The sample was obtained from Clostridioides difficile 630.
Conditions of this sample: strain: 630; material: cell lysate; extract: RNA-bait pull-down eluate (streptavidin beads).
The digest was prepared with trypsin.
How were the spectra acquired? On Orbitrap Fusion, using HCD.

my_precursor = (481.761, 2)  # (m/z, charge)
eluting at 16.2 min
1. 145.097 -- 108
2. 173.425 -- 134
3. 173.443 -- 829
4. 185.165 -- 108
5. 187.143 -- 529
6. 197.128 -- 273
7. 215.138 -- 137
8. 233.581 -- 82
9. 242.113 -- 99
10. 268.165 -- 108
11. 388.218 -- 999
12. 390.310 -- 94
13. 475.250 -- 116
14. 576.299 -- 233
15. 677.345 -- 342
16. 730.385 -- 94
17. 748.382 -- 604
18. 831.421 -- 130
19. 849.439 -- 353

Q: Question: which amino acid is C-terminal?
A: Residue: lysine (K).

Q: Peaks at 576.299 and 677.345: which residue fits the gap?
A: The distance between the peaks is 101.046, which fits the residue mass of threonine (T), 101.048.

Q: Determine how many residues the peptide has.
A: Number of residues: 10.

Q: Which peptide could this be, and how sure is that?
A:
* ITATTSPGSK | 99%

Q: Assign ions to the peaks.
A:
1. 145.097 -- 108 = unknown
2. 173.425 -- 134 = unknown
3. 173.443 -- 829 = unknown
4. 185.165 -- 108 = unknown
5. 187.143 -- 529 = a2
6. 197.128 -- 273 = b2-H2O
7. 215.138 -- 137 = b2
8. 233.581 -- 82 = unknown
9. 242.113 -- 99 = int. SPG
10. 268.165 -- 108 = b3-H2O
11. 388.218 -- 999 = y4
12. 390.310 -- 94 = unknown
13. 475.250 -- 116 = y5
14. 576.299 -- 233 = y6
15. 677.345 -- 342 = y7
16. 730.385 -- 94 = unknown
17. 748.382 -- 604 = y8
18. 831.421 -- 130 = y9-H2O
19. 849.439 -- 353 = unknown

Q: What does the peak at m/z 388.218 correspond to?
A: m/z 388.218 is labelled y4, which refers to the last 4 residues (PGSK), charge 1+.